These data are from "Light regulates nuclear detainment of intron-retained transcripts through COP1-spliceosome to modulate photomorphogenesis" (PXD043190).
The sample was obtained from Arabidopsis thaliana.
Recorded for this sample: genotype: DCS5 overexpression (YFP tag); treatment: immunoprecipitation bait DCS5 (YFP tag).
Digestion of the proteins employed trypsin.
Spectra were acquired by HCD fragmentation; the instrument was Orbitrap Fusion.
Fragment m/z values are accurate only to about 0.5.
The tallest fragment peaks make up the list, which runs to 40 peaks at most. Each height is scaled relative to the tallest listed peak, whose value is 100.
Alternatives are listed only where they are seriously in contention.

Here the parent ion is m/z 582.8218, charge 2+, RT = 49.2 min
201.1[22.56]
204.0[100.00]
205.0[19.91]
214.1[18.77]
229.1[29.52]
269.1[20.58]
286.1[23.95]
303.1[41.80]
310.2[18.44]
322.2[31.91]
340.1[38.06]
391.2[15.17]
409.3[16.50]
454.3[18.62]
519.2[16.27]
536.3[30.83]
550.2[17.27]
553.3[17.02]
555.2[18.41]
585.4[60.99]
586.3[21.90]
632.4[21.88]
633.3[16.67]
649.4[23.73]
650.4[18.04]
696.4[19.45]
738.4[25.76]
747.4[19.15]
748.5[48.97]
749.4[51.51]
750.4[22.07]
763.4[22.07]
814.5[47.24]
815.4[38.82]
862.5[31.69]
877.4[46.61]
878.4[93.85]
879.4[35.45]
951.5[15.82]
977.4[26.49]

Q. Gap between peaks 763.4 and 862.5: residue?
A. For a gap of 99.1, the match is valine (V), with residue mass 99.1.

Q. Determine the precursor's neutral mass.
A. 1163.629 Da, obtained as 2 × (m/z − 1.00728).

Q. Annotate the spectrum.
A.
204.0 y2 +GQ
303.1 y3 +V
951.5 y10
214.1 b2 +VN
553.3 b6
763.4 b8 +PL
862.5 b9 +V
286.1 y3-NH3
632.4 b7-H2O
340.1 a4
454.3 a5

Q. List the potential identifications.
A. VNPGNAPLVVGQ
Probability correct: 99%

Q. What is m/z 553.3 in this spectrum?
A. m/z 553.3 = b6; the first 6 residues (VNPGNA), charge 1+.

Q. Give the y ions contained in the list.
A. y2, y3 and y10.

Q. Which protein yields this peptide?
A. Clathrin heavy chain 1 (CHC1, Q0WNJ6), residues 821 to 832; number of other genes with the same peptide: 3.

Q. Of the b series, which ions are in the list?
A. b2, b6, b8 and b9.